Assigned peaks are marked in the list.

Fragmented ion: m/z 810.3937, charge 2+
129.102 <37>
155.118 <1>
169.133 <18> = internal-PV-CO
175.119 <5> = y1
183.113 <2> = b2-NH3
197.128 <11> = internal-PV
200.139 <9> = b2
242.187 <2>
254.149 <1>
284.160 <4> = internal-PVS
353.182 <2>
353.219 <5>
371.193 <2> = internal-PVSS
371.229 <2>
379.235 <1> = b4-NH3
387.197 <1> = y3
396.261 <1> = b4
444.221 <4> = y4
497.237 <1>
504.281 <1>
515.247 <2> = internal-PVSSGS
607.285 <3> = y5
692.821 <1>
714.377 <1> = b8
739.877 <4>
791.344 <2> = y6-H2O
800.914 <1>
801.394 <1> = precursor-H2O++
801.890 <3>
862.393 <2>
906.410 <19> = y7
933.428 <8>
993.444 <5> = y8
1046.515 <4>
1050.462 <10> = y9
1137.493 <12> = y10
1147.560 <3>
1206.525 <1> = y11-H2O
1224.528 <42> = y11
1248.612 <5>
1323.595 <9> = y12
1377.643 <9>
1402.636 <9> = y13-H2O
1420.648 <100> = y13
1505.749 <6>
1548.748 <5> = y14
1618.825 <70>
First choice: AKPVSSGSPW(ox)YGPDR, more likely than not; else AKPVSSGSP(ox)WYGPDR, less likely
These differ only in where the modification sits.
Measured neutral mass: 1618.773 Da

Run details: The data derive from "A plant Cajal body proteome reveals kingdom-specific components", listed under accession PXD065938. Sampled organism(s): Nicotiana benthamiana. Experimental condition: material: leaf nuclear fractions and isolated Cajal bodies; extract: fluorescence-activated sorted nuclei and particles, crosslink reversed; method: label-free, Orbitrap Exploris 480, top20 HCD; pooled peak list. The proteins had been digested by trypsin. Fragments with a clear isotope pattern were recalculated as singly charged ions.